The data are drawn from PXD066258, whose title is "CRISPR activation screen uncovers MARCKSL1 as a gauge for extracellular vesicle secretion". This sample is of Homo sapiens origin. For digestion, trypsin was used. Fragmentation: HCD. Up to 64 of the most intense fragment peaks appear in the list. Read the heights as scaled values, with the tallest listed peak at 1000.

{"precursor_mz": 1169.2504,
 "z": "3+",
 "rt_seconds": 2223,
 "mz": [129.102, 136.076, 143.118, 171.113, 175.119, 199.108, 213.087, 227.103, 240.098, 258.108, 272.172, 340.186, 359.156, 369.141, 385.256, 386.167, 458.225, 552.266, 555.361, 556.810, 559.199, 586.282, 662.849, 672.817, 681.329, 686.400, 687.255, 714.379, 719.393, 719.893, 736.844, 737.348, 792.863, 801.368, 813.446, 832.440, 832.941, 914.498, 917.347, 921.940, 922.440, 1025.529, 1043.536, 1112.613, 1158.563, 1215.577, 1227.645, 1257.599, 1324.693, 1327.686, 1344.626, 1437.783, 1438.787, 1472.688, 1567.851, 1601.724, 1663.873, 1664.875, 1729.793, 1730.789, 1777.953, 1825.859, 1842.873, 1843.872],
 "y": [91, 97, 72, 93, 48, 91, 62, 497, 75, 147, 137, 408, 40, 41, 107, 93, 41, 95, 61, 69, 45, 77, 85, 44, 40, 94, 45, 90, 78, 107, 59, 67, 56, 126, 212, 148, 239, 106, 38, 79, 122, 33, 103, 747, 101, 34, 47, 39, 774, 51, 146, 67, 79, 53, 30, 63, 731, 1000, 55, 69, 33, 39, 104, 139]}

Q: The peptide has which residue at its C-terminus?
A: Arginine, written R.

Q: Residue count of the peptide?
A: It has 32 residues.

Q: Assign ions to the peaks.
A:
1664.875  y15+ isotope
1324.693  y12+
1112.613  y10+
1663.873  y15+
227.103  int. PE
340.186  int. IPE
832.941  y15++ isotope
813.446  b8+
832.440  y15++
258.108  int. EQ
1344.626  b13+
1843.872  b17+ isotope
272.172  y2+
801.368  b15++
922.440  b17++ isotope
385.256  y3+
719.893  y13++ isotope
914.498  b9+
1842.873  b17+
1043.536  b10+
1158.563  b11+
552.266  int. PELPD
686.400  y6+
386.167  int. QEQ
171.113  b2+
199.108  int. PE-CO
714.379  b7+
662.849  y12++
1438.787  y13+ isotope
921.940  b17++
719.393  y13++
586.282  b6+
240.098  int. EQ-H2O
143.118  a2+
556.810  y10++
1730.789  b16+ isotope
1437.783  y13+
737.348  b14++ isotope
1601.724  b15+
213.087  int. PD
555.361  y5+
736.844  b14++
1729.793  b16+
1472.688  b14+
175.119  y1+
1227.645  y11+
672.817  b13++
458.225  b5+
359.156  int. ASEA
1825.859  b17-NH3+
1215.577  b12+
1025.529  b10-H2O+

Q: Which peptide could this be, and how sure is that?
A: VASEAQKVTEDGEQEQIPELPDPSLEMGILPR, probability 0.99

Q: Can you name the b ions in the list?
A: b2, b5, b6, b7, b8, b9, b10, b11, b12, b13, b14, b15, b16 and b17.

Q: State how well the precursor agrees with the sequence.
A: The calculated m/z is 1169.2504, so the error is 0.0 ppm.

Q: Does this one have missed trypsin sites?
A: Yes, 1: after K7.

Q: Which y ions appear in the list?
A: y1, y2, y3, y5, y6, y10, y11, y12, y13 and y15.